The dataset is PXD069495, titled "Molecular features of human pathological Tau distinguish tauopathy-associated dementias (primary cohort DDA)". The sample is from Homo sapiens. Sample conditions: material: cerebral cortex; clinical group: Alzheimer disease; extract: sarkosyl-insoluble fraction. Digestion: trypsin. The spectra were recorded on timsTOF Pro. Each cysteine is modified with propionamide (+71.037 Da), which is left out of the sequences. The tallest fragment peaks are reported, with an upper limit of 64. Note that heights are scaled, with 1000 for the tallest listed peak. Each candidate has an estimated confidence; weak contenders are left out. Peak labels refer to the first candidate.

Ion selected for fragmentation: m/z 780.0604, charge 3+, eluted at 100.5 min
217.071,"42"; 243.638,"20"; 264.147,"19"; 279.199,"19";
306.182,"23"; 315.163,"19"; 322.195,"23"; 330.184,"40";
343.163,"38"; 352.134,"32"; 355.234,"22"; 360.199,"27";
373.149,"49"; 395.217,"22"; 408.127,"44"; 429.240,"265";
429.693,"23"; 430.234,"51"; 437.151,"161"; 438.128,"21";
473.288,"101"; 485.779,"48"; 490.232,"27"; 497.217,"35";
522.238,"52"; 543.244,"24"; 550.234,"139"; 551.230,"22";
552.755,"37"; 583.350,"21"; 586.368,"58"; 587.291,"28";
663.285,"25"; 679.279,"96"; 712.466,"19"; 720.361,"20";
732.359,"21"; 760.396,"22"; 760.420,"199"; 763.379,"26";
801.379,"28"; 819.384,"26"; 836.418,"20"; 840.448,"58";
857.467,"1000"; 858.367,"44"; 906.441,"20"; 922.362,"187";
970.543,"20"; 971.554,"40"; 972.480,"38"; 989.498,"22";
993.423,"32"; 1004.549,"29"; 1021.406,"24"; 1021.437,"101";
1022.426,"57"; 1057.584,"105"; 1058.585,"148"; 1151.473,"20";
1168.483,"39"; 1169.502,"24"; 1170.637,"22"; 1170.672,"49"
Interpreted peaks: internal-NEV 343.163 | a3 352.134 | y3 360.199 | y7^2 429.240 | b4 437.151 | y4 473.288 | y8^2 485.779 | internal-NEVF 490.232 | a5 522.238 | b5 550.234 | y5 586.368 | b6 679.279 | y6 760.420 | y7-NH3 840.448 | y7 857.467 | b8 922.362 | y8 970.543 | b9 1021.437 | y9 1057.584 | b10-NH3 1151.473 | b10 1168.483 | y10 1170.672
Sequence: [Formyl]-GMYGIENEVFLSLPCILNAR [probable]
Formula: C104H164N26O31S2; Calculated monoisotopic mass: 2337.1497 Da; Precursor error: +4.1 ppm; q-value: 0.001; Organism: Homo sapiens